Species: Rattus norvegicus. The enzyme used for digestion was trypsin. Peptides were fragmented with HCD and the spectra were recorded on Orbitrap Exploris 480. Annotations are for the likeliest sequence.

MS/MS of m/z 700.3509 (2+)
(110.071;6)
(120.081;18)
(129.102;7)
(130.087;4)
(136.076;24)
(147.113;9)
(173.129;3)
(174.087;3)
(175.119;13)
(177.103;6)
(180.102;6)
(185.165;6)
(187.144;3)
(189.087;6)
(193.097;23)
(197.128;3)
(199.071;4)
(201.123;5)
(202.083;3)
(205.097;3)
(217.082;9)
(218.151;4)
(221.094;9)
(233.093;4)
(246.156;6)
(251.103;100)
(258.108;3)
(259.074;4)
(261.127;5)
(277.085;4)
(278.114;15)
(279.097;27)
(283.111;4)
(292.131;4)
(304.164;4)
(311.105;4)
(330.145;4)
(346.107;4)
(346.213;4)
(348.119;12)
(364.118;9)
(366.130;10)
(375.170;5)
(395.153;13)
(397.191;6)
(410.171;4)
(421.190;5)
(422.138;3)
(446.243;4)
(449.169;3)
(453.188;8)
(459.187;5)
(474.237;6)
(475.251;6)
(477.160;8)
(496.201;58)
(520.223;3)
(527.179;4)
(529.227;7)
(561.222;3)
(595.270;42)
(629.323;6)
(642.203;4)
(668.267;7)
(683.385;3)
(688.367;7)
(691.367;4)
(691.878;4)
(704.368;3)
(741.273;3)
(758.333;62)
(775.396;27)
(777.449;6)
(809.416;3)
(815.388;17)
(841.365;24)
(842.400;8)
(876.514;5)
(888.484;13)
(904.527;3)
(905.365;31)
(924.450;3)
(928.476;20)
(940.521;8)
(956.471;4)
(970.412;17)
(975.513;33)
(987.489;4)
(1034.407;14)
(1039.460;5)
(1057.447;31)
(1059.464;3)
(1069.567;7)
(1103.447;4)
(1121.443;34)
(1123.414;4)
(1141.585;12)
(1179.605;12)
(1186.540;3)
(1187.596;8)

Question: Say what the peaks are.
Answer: y1 +K (147.113) | y2 +A (218.151) | y3 +Q (346.213) | y4 +E (475.251) | y6 +NV (688.367) | y7 +S (775.396) | y8 +L (888.484) | y9 +S (975.513) | y11 +GF (1179.605) | b2 +GY (221.094) | b3 +G (278.114) | y1-H2O (129.102) | y1-NH3 (130.087) | y2-NH3 (201.123) | a2 (193.097) | immonium F (120.081) | immonium Y (136.076)

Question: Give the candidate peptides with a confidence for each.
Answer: GYGFSLSNVEQAK
Reliability: 99%
Probable co-eluting peptide: DYSEM[Oxidation]YVTC[Methylthio]AR, 2+, precursor 700.27. Ions: y1 (175.119) | y2 (246.156) | b2 (279.097) | b3 (366.130) | y3 (395.153) | y4 (496.201) | y5 (595.270) | y6 (758.333) | y7 (905.365) | y8 (1034.407) | y9 (1121.443)